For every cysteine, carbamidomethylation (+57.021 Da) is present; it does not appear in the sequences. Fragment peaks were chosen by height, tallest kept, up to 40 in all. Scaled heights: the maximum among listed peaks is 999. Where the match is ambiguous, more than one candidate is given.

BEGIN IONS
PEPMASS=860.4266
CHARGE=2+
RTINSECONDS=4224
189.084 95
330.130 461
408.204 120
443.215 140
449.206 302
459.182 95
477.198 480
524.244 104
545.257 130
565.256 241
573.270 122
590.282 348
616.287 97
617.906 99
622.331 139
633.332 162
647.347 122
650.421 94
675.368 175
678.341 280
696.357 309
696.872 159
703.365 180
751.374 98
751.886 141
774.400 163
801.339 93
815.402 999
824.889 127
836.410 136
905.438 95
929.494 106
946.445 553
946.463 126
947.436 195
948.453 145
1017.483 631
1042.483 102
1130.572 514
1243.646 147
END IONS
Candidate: AEEFILAMHLTDMAK (prob. 99%)
Modified residues: none
Formula: C76H122N18O23S2
Explained intensity: 68%
Bonds covered: 8 of 14
Protein: Intersectin-2 (ITSN2, Q9NZM3)
Position in protein: 299-313
Species: Homo sapiens
Order not fixed by the main ion series: A1-E3, T11-K15
Marked peaks:
330.13: b3
408.20: y7²⁺
459.18: b4-H2O
477.20: b4
565.26: y5
590.28: b5
622.33: y11²⁺
675.37: a6
678.34: y6
703.37: b6
751.37: y13-H2O²⁺
751.89: y13-NH3²⁺
774.40: b7
815.40: y7
905.44: b8
946.45: y8
1017.48: y9
1042.48: b9
1130.57: y10
1243.65: y11

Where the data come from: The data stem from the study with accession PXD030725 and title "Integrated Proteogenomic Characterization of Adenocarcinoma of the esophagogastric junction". The sample was prepared from Homo sapiens. Proteins were digested with trypsin. MS/MS acquired on autoflex.